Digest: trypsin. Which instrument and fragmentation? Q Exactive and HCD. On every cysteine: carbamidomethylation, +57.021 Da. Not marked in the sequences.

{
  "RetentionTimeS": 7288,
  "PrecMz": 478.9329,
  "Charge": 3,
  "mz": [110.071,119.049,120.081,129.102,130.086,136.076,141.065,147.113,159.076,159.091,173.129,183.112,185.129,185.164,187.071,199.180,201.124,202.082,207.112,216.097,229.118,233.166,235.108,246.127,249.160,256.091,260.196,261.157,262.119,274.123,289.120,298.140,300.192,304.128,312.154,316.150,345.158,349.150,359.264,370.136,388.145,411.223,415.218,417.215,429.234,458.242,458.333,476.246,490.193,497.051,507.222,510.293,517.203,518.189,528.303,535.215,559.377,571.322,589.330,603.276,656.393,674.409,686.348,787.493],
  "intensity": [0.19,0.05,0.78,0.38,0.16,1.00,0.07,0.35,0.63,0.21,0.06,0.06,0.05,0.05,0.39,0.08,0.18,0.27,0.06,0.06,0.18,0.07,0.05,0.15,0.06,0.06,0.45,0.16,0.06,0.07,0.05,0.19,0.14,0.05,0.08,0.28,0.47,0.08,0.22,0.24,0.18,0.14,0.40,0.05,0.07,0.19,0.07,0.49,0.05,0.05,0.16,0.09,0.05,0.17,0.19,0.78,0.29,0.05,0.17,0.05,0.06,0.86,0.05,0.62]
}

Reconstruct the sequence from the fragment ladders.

For the precursor at m/z 478.9329 in charge state 3+, the neutral mass is 1433.777 Da.

Starting from water plus a proton (19.018), the y series reads from the C-terminus:
y1 147.113: +128.095 = K
y2 260.196: +113.083 = L/I
y3 359.264: +99.068 = V
y4 458.333: +99.069 = V
y5 559.377: +101.044 = T
y6 674.409: +115.032 = D
y7 787.493: +113.084 = L/I
How far from the last y ion to MH+? 647.29 = unidentified residues

Reading from the N-terminal end, the b series starts at a proton (1.007):
b 187.071: +186.064 = tentatively W, or A + D, or E + G, order unknown
b 388.145: +201.074 = tentatively N + S, order unknown
b 535.215: +147.070 = F

Across the two ladders, b 535.215 to the complement of y 787.493: 113.08 = L/I

Reading, N- to C-terminus: {186.064}{201.074}FLLDTVVLK (unresolved stretches are given as masses). Any L could be I.

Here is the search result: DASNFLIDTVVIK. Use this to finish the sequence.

DA accounts for the 186.064 gap (calc. 186.064).
SN accounts for the 201.074 gap (calc. 201.075).
The peptide's calculated mass is 1433.777 Da.

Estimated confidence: confident, 99%
Fragment annotation: 120.081 [imm(F)]; 129.102 [y1-H2O+]; 130.086 [y1-NH3+]; 147.113 [y1+]; 159.076 [a2+]; 173.129 [TV-CO internal]; 183.112 [TV-H2O internal]; 187.071 [b2+]; 201.124 [TV internal]; 202.082 [SN internal]; 229.118 [ID internal]; 256.091 [b3-H2O+]; 260.196 [y2+]; 262.119 [NF internal]; 298.140 [DTV-H2O internal]; 300.192 [TVV internal]; 316.150 [DTV internal]; 349.150 [SNF internal]; 359.264 [y3+]; 370.136 [b4-H2O+]; 388.145 [b4+]; 415.218 [DTVV internal]; 429.234 [IDTV internal]; 458.333 [y4+]; 507.222 [a5+]; 517.203 [b5-H2O+]; 518.189 [b5-NH3+]; 535.215 [b5+]; 559.377 [y5+]; 656.393 [y6-H2O+]; 674.409 [y6+]; 787.493 [y7+]